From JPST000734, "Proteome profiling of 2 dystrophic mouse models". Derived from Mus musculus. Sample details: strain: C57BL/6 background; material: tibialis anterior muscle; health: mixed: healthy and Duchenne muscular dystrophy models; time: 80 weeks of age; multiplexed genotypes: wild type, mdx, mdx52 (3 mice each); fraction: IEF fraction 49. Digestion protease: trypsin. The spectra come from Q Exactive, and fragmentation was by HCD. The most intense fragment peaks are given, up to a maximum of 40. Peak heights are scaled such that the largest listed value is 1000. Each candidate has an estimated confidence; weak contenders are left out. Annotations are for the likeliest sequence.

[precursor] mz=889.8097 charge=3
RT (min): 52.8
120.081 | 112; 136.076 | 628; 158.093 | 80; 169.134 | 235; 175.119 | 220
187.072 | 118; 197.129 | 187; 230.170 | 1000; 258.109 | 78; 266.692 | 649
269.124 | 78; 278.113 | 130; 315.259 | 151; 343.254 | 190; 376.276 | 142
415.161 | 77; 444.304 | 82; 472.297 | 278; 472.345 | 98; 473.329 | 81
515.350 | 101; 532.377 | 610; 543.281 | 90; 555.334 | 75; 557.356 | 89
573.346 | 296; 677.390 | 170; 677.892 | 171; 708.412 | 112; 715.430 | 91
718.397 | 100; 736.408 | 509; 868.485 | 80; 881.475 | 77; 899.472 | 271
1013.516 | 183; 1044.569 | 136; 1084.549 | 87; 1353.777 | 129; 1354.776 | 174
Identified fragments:
- y1+, 175.12
- y2+, 532.38
- y2++, 266.69
- y6+, 1044.57
- y9+, 1353.78
- y9++, 677.39
- b1+, 343.25
- b2+, 472.30
- b3+, 573.35
- b4+, 736.41
- b5+, 899.47
- b6+, 1013.52
- b7+, 1084.55
- y1-NH3+, 158.09
- y2-NH3+, 515.35
- b3-H2O+, 555.33
- b4-H2O+, 718.40
- a1+, 315.26
- a2+, 444.30
- a4+, 708.41
- int. PV-CO, 169.13
- int. PV, 197.13
- int. YN, 278.11
- imm F, 120.08
- imm Y, 136.08
- cleaved tag, 230.17
- y9++ 13C, 677.89
- y9+ 13C, 1354.78
Candidate: [TMT6plex]-LETYYNATEPVISFYDK[TMT6plex]R
Assignment confidence: high
Modified residues: a TMT 6/10/11-plex tag on the N-terminus and a TMT 6/10/11-plex tag on K17 | Calculated mass: 2666.3998 Da | Precursor mass error: +2.8 ppm | Share of listed intensity explained: 87% | Precursor neutral mass: 2666.407 Da